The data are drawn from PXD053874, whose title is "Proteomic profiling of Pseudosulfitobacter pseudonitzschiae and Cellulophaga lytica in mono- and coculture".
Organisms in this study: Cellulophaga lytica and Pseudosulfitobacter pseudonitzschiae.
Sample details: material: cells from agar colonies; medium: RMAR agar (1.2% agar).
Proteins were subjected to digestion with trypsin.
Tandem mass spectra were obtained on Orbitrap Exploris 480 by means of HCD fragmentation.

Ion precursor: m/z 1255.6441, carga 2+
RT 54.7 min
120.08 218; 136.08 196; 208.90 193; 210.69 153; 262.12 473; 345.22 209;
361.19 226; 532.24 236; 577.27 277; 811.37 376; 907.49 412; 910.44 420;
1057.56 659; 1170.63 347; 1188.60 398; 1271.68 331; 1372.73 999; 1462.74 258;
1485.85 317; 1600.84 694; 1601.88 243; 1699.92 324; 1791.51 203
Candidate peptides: {"FNVDTSFVDITTIDAVENAITPK": "90%"}
Elemental formula: C112H176N26O39
Monoisotopic mass: 2509.2588 Da
Explained intensity: 72%
Bond coverage: 11 of 22
Measured neutral mass: 2509.274 Da
Residues whose order the peaks leave open: F1-N2, D4-T5, S6-F7, D14-I20, T21-K23
What each peak is: imm(F) = 120.08, b2 = 262.12, y3 = 345.22, b3 = 361.19, b5 = 577.27, b7 = 811.37, b8 = 910.44, y10 = 1057.56, y11 = 1170.63, y12 = 1271.68, y13 = 1372.73, y14 = 1485.85, y15 = 1600.84, y16 = 1699.92